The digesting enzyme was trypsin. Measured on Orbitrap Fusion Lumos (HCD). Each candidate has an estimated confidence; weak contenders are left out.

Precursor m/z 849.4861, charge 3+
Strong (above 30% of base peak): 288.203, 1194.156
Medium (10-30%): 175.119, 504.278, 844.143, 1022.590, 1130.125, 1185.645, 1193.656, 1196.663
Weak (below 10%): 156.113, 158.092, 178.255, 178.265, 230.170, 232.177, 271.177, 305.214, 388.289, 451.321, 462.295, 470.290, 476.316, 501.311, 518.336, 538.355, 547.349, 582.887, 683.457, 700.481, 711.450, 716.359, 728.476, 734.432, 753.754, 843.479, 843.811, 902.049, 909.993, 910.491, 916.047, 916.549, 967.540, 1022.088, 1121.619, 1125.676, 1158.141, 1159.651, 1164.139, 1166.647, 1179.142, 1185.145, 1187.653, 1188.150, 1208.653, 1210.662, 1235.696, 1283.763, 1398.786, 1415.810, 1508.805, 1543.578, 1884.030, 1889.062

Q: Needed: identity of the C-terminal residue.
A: R, that is, arginine.

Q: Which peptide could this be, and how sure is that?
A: [+304.2071]-GRPIPNVSWSK[+304.2071]PDTDLR 0.99

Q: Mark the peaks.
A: 175.119 = y1, 288.203 = y2, 504.278 = y4, 716.359 = y6, 1235.696 = y8, 1508.805 = y10, 909.993 = y13^2, 518.336 = b2, 728.476 = b4, 470.290 = b6^2, 1125.676 = b8, 1398.786 = b10, 916.047 = b11^2, 1022.088 = b13^2, 1130.125 = b15^2, 158.092 = y1-17, 271.177 = y2-17, 501.311 = b2-17, 711.450 = b4-17, 1121.619 = b15-17^2, 700.481 = a4, 843.479 = precursor-18^3, 843.811 = precursor-17^3, 305.214 = cleaved tag, 844.143 = precursor-17^3+i, 910.491 = y13^2+i, 916.549 = b11^2+i, 1022.590 = b13^2+i